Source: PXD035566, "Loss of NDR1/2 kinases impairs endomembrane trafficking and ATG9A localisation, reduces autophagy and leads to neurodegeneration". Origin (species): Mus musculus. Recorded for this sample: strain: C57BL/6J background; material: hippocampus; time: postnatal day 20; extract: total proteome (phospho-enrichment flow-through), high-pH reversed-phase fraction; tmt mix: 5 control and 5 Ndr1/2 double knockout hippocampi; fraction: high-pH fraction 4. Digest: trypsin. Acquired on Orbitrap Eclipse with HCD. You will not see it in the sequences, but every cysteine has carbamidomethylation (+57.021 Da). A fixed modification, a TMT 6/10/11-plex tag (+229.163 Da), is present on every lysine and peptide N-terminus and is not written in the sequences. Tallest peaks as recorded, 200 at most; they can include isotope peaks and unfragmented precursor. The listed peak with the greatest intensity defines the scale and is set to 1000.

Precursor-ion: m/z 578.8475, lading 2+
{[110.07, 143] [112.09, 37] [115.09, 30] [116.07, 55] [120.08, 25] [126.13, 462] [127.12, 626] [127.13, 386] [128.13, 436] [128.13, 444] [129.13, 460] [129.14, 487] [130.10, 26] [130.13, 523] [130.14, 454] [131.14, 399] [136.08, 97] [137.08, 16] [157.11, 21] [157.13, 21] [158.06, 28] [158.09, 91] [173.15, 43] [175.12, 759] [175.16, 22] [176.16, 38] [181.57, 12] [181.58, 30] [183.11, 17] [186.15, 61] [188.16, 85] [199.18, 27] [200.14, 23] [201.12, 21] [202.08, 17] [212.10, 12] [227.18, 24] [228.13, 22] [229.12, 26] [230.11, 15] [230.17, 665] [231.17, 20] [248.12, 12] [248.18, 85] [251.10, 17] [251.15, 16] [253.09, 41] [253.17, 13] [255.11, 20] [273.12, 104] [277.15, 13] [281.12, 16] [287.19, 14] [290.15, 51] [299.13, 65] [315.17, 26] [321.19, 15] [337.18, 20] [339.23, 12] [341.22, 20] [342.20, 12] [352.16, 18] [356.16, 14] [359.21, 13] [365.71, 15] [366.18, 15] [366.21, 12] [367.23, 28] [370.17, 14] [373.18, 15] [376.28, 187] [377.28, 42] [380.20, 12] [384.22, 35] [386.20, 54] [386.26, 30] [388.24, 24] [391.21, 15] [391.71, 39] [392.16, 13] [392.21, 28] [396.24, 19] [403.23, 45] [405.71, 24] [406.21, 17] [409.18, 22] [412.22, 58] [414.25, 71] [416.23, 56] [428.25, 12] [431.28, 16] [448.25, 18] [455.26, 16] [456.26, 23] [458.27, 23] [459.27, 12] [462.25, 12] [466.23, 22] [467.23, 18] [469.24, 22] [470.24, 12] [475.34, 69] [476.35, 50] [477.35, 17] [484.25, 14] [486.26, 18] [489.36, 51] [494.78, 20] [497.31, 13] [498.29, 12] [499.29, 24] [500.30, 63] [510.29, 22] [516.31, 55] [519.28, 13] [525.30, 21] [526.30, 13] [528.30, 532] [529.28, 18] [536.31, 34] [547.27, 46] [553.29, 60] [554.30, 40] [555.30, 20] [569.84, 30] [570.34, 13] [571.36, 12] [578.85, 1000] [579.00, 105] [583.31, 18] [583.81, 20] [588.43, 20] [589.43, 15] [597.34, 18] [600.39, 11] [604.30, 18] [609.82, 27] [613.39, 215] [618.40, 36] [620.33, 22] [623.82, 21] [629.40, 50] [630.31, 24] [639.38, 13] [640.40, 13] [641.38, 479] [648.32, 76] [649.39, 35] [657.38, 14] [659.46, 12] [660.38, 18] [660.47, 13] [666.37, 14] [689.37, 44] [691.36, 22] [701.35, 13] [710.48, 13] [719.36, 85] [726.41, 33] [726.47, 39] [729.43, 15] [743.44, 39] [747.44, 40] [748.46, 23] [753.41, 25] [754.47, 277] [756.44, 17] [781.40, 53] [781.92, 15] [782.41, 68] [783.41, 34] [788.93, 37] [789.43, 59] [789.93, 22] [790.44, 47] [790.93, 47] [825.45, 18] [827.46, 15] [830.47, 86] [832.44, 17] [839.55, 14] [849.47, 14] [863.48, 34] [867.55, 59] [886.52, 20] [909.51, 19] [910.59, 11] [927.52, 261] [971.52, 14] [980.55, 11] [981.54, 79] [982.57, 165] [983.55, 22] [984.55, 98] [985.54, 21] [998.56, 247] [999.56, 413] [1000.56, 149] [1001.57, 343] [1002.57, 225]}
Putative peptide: PSNILLDR
Estimated probability: 99%
Mods: only the fixed ones
Molecular formula: C48[13C]4H90N13[15N]O15
Theoretical neutral mass: 1155.6815 Da
Bond coverage: 7 of 7
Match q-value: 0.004
Source protein: Dual specificity mitogen-activated protein kinase kinase 4 (Map2k4, P47809)
Protein positions: 230-237
Precursor neutral mass: 1155.680 Da
Peaks accounted for: R-17 immonium at 112.09; reporter at 126.13; reporter at 127.12; reporter at 127.13; reporter at 128.13; reporter at 128.13; reporter at 129.13; reporter at 129.14; reporter at 130.13; reporter at 130.14; reporter at 131.14; y1-18 at 157.11; y1-17 at 158.09; y1 at 175.12; whole tag at 230.17; whole tag 13C at 231.17; y2-17 at 273.12; y2 at 290.15; internal SNI at 315.17; internal NIL at 341.22; internal LLD at 342.20; y3-17 at 386.20; a2 at 386.26; b2-18 at 396.24; y3 at 403.23; b2 at 414.25; internal SNIL at 428.25; y4-17 at 499.29; a3 at 500.30; b3-18 at 510.29; y4 at 516.31; b3 at 528.30; precursor-18^2 at 569.84; precursor-17^2 at 570.34; precursor^2 at 578.85; a4 at 613.39; y5 at 629.40; b4 at 641.38; y6-17 at 726.41; a5 at 726.47; y6 at 743.44; b5 at 754.47; y7 at 830.47; a6 at 839.55; b6 at 867.55; b7 at 982.57